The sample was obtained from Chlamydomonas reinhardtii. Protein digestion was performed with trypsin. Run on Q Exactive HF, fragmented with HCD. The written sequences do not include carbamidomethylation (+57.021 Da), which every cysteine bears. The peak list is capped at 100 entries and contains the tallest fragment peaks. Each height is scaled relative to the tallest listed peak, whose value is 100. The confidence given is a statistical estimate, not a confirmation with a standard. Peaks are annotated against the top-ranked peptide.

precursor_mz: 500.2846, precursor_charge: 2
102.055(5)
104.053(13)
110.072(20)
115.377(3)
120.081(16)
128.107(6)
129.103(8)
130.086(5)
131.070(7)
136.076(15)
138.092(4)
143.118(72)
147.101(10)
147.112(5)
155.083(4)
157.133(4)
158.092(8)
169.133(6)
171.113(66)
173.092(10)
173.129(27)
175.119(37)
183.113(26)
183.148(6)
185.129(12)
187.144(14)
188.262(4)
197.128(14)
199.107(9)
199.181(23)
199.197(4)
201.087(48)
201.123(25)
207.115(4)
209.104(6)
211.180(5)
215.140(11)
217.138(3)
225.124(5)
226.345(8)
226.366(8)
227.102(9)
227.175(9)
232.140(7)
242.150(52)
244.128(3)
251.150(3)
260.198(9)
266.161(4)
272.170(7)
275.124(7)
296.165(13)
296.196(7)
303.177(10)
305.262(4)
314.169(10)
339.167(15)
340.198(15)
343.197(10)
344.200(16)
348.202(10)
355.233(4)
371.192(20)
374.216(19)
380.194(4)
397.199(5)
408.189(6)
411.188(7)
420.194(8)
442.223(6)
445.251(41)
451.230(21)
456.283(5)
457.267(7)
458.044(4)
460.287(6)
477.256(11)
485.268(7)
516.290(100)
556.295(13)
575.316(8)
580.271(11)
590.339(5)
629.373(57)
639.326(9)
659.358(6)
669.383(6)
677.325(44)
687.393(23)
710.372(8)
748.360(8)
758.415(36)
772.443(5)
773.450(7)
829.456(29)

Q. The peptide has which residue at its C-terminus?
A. R, that is, arginine.

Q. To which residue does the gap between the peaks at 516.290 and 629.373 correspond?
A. Spacing 113.083 -> leucine or isoleucine (L/I), residue mass 113.084.

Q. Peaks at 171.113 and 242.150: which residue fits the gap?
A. The spacing comes out at 71.037. That corresponds to alanine (A), residue mass 71.037.

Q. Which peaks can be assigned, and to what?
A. Imm-E 102.055 | a(2) 143.118 | int(LA-28) 157.133 | y(1)-17 158.092 | b(2) 171.113 | int(AE-28) 173.092 | y(1) 175.119 | int(LA) 185.129 | int(AE) 201.087 | y(2) 232.140 | b(3) 242.150 | y(3) 303.177 | int(LAE) 314.169 | a(4) 343.197 | b(4) 371.192 | y(4) 374.216 | y(5) 445.251 | y(6) 516.290 | y(7) 629.373 | y(8) 758.415 | y(9) 829.456

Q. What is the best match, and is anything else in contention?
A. GLAEIAAAAGR (0.99)

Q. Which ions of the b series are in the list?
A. b2, b3 and b4.

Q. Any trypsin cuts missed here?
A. None.

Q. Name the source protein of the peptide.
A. Uncharacterized protein (CHLRE_03g156700v5, A0A2K3DW27), residues 1037 to 1047.

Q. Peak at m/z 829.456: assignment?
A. Identity of m/z 829.456: y(9) - the last 9 residues (AEIAAAAGR), charge 1+.